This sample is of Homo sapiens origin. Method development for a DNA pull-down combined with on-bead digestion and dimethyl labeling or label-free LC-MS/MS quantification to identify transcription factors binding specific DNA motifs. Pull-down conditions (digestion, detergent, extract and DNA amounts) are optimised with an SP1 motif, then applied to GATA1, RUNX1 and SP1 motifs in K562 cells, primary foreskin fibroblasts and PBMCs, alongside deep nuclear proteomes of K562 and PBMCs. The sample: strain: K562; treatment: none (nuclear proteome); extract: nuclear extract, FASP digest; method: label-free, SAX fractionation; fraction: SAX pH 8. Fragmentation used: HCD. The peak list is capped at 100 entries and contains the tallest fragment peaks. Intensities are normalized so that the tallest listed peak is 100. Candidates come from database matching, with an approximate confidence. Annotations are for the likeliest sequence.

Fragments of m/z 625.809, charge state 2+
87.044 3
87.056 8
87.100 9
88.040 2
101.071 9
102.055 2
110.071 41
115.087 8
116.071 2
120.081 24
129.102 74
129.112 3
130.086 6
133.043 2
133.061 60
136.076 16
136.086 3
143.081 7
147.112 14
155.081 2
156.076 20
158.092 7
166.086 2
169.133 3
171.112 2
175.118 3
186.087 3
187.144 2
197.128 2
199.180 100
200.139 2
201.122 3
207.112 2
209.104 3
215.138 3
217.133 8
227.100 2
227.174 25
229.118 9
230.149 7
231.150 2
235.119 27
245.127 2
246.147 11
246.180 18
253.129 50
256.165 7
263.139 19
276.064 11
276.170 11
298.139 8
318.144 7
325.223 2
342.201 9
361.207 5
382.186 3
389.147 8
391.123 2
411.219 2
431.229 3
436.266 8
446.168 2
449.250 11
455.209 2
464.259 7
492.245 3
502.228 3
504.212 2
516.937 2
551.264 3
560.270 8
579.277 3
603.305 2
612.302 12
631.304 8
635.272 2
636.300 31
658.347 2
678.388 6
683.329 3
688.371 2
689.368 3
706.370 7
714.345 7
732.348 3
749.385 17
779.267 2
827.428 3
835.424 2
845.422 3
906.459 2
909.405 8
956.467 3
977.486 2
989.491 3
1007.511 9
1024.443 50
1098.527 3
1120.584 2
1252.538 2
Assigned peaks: 147.112 (y1+) | 246.180 (y2+) | 361.207 (y3+) | 492.245 (y4+) | 579.277 (y5+) | 636.300 (y6+) | 749.385 (y7+) | 909.405 (y8+) | 455.209 (y8++) | 1024.443 (y9+) | 227.174 (b2+) | 342.201 (b3+) | 502.228 (b4+) | 129.102 (y1-H2O+) | 130.086 (y1-NH3+) | 732.348 (y7-NH3+) | 504.212 (y9-NH3++) | 199.180 (a2+) | 389.147 (internal IDC(cam)) | 446.168 (internal DC(cam)LG) | 88.040 (imm. D) | 133.043 (imm. C(cam))
Putative peptide: LIDC(cam)LGSMDVK [99%]
Modified residues: carbamidomethylation on C4
Formula: C52H91N13O18S2
Share of listed intensity explained: 40%
Backbone bonds with an ion: 9 of 10
Source protein: Small subunit processome component 20 homolog (UTP20, O75691)
Measured neutral mass: 1249.603 Da